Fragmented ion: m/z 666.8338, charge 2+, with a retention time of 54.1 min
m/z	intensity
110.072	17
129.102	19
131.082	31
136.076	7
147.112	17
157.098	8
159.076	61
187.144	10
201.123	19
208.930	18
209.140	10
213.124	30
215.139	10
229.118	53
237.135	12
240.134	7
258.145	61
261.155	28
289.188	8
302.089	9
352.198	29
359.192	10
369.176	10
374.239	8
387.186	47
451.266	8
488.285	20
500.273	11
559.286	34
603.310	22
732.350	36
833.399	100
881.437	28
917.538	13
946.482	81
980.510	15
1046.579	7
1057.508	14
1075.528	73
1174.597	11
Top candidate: SAVELTEDNLNK
Confidence: almost certain
Not ruled out: none
PTMs: none
Elemental formula: C55H93N15O23
Monoisotopic mass: 1331.6569 Da
Mass error: -2.9 ppm
Share of listed intensity explained: 75%
Cleavages seen: 10 of 11
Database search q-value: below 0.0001
From protein: Acetate kinase (ackA, A0A3S6QMF0)
Residues: 99-110
Observed mass: 1331.653 Da
Order not shown by the fragments: S1-A2
Fragment annotation: y1-H2O+ at 129.102; a2+ at 131.082; y1+ at 147.112; b2+ at 159.076; int(LT-CO) at 187.144; int(VE-CO) at 201.123; int(LT) at 215.139; int(VE) at 229.118; b3-H2O+ at 240.134; b3+ at 258.145; y2+ at 261.155; a4+ at 359.192; b4-H2O+ at 369.176; y3+ at 374.239; b4+ at 387.186; y4+ at 488.285; b5+ at 500.273; y5+ at 603.310; y6+ at 732.350; y7+ at 833.399; y8+ at 946.482; y9-H2O+ at 1057.508; y9+ at 1075.528; y10+ at 1174.597

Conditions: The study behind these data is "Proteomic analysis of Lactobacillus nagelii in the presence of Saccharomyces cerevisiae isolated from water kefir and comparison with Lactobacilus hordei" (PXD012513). Recorded for this sample: organism: Liquorilactobacillus hordei; strain: TMW 1.1822; material: whole culture cells; treatment: none (single culture); time: 10 hour; medium: water kefir medium. The sample was digested using trypsin. Acquisition details: instrument Q Exactive HF, fragmentation HCD.